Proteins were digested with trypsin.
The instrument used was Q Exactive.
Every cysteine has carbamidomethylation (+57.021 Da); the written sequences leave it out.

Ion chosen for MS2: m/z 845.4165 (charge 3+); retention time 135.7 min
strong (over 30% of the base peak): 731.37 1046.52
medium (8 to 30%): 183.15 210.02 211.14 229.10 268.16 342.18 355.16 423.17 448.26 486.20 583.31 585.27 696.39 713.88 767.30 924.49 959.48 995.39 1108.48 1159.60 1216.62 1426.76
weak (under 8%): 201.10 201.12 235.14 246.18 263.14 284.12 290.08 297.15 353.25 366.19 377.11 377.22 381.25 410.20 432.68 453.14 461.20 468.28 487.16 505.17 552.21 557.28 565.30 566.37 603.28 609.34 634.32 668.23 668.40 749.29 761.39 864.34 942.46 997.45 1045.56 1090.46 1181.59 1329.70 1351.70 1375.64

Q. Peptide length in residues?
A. Number of residues: 23.

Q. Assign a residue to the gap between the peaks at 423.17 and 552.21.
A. The distance between the peaks is 129.04, which fits the residue mass of glutamate (E), 129.04.

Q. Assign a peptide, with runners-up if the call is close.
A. VYCESQPMLPLGLSDIPGEAMVK 99%

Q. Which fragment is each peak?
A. 183.15 (int. LP-CO); 201.10 (int. PM-CO); 201.12 (int. LS); 211.14 (int. LP); 229.10 (int. PM); 235.14 (a2+); 246.18 (y2+); 263.14 (b2+); 268.16 (int. PLG); 284.12 (int. PGE); 290.08 (int. CE); 342.18 (int. PML); 355.16 (int. PGEA); 366.19 (y7++); 377.11 (int. CES); 377.22 (y3+); 381.25 (int. LPLG); 423.17 (b3+); 448.26 (y4+); 453.14 (int. YCE); 468.28 (int. PLGLS); 486.20 (int. PGEAM); 505.17 (int. CESQ); 552.21 (b4+); 583.31 (int. PLGLSD); 585.27 (int. PGEAMV); 609.34 (int. PMLPLG); 634.32 (y6+); 713.88 (y14++); 731.37 (y7+); 749.29 (b6-H2O+); 767.30 (b6+); 942.46 (y9-NH3+); 959.48 (y9+); 995.39 (b8+); 1046.52 (y10+); 1090.46 (b9-H2O+); 1108.48 (b9+); 1159.60 (y11+); 1216.62 (y12+); 1329.70 (y13+); 1375.64 (b12+); 1426.76 (y14+)